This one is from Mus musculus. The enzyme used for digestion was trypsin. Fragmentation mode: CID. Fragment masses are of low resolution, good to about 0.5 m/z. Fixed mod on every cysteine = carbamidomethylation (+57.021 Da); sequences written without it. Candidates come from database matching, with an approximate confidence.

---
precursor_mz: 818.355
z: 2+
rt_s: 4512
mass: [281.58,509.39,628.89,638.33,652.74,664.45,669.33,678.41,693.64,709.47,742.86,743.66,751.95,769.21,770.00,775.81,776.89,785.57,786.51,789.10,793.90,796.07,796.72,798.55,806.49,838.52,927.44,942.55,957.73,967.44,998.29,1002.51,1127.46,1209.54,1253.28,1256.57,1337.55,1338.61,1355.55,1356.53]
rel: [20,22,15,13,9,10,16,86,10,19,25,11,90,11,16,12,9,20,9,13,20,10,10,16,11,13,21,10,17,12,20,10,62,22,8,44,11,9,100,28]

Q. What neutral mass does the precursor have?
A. First m/z − 1.00728, then × 2: 1634.695 Da.

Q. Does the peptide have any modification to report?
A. No, there is none to report.

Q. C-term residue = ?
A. Aspartate (D)

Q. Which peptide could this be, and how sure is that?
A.
- SLPENQEEAEEVFD (99%)

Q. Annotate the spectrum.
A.
509.39	y4
638.33	y5
669.33	b6
709.47	y6
798.55	b7
838.52	y7
927.44	b8
967.44	y8
998.29	b9
1127.46	b10
1209.54	y10
1256.57	b11
1337.55	b12-H2O
1355.55	b12
1356.53	b12 iso1